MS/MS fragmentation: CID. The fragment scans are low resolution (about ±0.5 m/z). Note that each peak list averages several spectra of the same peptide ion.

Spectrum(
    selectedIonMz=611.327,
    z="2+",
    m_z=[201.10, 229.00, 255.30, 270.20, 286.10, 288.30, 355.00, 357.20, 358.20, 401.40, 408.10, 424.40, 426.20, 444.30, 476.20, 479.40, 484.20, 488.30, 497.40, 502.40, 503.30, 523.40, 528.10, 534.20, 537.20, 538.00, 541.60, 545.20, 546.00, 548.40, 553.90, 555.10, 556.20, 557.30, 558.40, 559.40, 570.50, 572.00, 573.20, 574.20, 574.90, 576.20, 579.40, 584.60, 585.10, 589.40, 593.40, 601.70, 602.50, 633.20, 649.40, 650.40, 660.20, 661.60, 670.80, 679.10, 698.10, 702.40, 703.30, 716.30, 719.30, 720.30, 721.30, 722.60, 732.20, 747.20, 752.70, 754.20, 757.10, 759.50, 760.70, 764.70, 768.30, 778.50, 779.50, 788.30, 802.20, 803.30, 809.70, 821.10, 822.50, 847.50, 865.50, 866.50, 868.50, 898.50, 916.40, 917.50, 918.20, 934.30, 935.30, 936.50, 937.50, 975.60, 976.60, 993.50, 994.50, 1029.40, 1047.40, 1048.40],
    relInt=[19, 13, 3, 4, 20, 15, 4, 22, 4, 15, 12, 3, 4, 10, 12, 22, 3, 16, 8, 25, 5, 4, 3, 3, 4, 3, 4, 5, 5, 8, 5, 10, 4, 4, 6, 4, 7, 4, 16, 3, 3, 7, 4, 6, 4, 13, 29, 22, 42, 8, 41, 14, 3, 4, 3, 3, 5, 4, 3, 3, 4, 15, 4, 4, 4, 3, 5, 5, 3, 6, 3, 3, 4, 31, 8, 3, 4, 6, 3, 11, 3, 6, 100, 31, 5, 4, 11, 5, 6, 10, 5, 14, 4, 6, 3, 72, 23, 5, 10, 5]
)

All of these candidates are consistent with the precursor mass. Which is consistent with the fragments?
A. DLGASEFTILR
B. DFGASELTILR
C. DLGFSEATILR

Pick A, DLGASEFTILR. The matched b and y ions number 19 for A, 8 for B and 16 for C.

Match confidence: very strong, 99%
Identified fragments: 201.10 is a2; 229.00 is b2; 270.20 is y2-H2O; 286.10 is b3; 288.30 is y2; 357.20 is b4; 358.20 is b4 isotope; 401.40 is y3; 426.20 is b5-H2O; 444.30 is b5; 488.30 is y9-H2O²⁺; 497.40 is y9²⁺; 502.40 is y4; 503.30 is y4 isotope; 573.20 is b6; 574.20 is b6 isotope; 602.50 is parent-H2O²⁺; 649.40 is y5; 650.40 is y5 isotope; 702.40 is b7-H2O; 720.30 is b7; 721.30 is b7 isotope; 778.50 is y6; 779.50 is y6 isotope; 803.30 is b8-H2O; 847.50 is y7-H2O; 865.50 is y7; 866.50 is y7 isotope; 916.40 is b9-H2O; 917.50 is b9-H2O isotope; 934.30 is b9; 935.30 is b9 isotope; 936.50 is y8; 937.50 is y8 isotope; 975.60 is y9-H2O; 993.50 is y9; 994.50 is y9 isotope; 1047.40 is b10; 1048.40 is b10 isotope